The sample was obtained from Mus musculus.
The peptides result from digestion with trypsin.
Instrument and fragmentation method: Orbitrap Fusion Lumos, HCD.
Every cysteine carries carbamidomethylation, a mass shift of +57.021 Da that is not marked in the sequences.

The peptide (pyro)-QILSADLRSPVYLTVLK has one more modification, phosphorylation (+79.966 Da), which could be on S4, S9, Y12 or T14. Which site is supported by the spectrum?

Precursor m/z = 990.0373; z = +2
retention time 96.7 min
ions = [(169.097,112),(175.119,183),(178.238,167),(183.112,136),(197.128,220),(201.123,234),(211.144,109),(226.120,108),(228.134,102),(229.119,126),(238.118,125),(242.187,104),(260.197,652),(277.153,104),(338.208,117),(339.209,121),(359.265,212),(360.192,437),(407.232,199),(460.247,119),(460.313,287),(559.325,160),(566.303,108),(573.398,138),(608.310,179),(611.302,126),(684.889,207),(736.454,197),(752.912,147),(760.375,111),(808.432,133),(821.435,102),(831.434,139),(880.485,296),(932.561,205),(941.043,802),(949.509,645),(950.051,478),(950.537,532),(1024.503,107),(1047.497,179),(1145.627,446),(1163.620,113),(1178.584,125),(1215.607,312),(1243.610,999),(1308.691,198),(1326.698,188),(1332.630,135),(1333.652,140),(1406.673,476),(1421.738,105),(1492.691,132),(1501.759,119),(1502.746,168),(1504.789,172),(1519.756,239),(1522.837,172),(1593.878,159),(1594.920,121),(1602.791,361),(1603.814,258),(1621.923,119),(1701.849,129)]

Modification at S9 explains y6 at 736.454, b9 at 1047.497 and b11 at 1243.610; modification at Y12 does not. The ions b6 at 611.302, y11^2 at 684.889 and b8 at 880.485 fit S9 and not S4. The ion evidence from y4 at 460.313, b11 at 1243.610 and b12 at 1406.673 matches a modified S9 and not a modification on T14. The site is S9, and the peptide is written (pyro)-QILSADLRS(ph)PVYLTVLK.

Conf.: very high
Peak identities:
b11 1243.610
p-H3PO4^2 941.043
y2 260.197
b9-H3PO4 949.509
b12 1406.673
b11-H3PO4 1145.627
internal PVY 360.192
b14-H2O 1602.791
a11 1215.607
b8 880.485
y4 460.313
b13 1519.756
internal LS 201.123
a2 197.128
y3 359.265
y11^2 684.889
b4-H2O 407.232
b12-H3PO4 1308.691
y6 736.454
b9 1047.497
b14-H3PO4 1522.837
b13-NH3 1502.746
y5 573.398
internal LS-H2O 183.112
b15-H2O 1701.849
internal DL 229.119
b6 611.302
b13-H2O 1501.759
b3 338.208
b13^2 760.375
internal YL 277.153
y2-H2O 242.187
y14^2 821.435